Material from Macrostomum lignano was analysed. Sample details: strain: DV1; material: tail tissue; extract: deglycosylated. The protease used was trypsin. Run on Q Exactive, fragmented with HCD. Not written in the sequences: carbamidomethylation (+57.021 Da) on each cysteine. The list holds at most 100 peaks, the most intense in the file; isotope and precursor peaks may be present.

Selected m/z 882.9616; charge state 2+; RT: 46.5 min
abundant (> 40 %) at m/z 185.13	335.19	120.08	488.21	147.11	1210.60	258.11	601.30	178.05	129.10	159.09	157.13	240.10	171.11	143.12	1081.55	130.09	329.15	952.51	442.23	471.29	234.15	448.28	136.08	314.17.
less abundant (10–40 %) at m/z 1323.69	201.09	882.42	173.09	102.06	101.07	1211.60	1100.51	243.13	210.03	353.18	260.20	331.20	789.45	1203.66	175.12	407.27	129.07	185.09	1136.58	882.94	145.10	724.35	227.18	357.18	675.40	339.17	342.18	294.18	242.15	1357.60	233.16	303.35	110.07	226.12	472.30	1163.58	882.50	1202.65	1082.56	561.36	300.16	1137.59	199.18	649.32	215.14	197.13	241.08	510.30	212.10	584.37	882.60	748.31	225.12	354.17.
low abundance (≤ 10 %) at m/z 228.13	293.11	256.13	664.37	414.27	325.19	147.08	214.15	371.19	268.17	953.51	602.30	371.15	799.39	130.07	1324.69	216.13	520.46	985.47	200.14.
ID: LAEQLEEYNNLLTSK
P(correct): 0.90
Calculated monoisotopic mass: 1763.8941 Da
Error: +8.2 ppm
Share of listed intensity explained: 41%
Backbone bonds with an ion: 13 of 14
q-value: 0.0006
Order not fixed by the main ion series: L1-A2
Peak assignments: 101.07 Imm-Q, 102.06 Imm-E, 129.10 y1-H2O, 130.09 y1-NH3, 136.08 Imm-Y, 147.11 y1, 157.13 a2, 185.13 b2, 216.13 y2-H2O, 234.15 y2, 314.17 b3, 329.15 AEQ internal, 335.19 y3, 342.18 NNL internal, 353.18 EQL-H2O internal, 371.19 EQL internal, 442.23 b4, 448.28 y4, 561.36 y5, 675.40 y6, 789.45 y7, 952.51 y8, 953.51 y8 isotope, 1081.55 y9, 1082.56 y9 isotope, 1210.60 y10, 1211.60 y10 isotope, 1323.69 y11, 1324.69 y11 isotope